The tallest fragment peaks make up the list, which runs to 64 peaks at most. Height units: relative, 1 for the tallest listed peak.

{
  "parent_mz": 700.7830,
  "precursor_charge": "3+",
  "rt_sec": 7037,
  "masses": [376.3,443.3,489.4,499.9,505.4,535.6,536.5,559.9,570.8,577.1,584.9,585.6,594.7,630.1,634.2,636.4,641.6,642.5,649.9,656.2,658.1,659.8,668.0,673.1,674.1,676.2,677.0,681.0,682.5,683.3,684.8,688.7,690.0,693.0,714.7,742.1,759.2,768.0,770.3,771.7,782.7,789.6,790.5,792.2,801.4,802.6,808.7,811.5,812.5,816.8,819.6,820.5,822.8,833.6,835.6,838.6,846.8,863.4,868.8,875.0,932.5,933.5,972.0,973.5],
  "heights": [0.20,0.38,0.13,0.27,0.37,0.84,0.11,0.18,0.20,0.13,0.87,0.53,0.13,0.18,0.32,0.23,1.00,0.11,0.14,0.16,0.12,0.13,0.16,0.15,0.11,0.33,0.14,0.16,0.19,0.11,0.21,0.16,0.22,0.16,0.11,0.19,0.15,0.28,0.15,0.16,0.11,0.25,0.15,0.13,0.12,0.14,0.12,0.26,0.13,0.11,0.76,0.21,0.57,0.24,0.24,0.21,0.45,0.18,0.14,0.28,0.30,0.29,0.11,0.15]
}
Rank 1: [TMT6plex]-K[TMT6plex]VAQLAVINSLEK[TMT6plex] [secure, 99%]
PTMs: a TMT 6/10/11-plex tag on the N-terminus, a TMT 6/10/11-plex tag on K1 and a TMT 6/10/11-plex tag on K13
Error: -0.7 ppm
Bonds covered: 7 of 12
Protein match: Neurofibromin (NF1, P21359)
Organism: Homo sapiens
Precursor neutral mass: 2099.327 Da
Order not shown by the fragments: K1-Q4, L5-A6, N9-S10
Assigned peaks:
mz,ion
376.3,y1 +K[TMT6plex]
505.4,y2 +E
819.6,y5 +NSL
932.5,y6 +I
443.3,b4 2+
535.6,b6 2+ +LA
584.9,b7 2+ +V
641.6,b8 2+ +I
742.1,b10 2+ +NS
863.4,b12 2+ +LE
820.5,y5 isotope

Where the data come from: Source species: Homo sapiens. Proteolysis: trypsin. Instrument and fragmentation method: Orbitrap Fusion, CID. The fragment scans are low resolution (about ±0.5 m/z).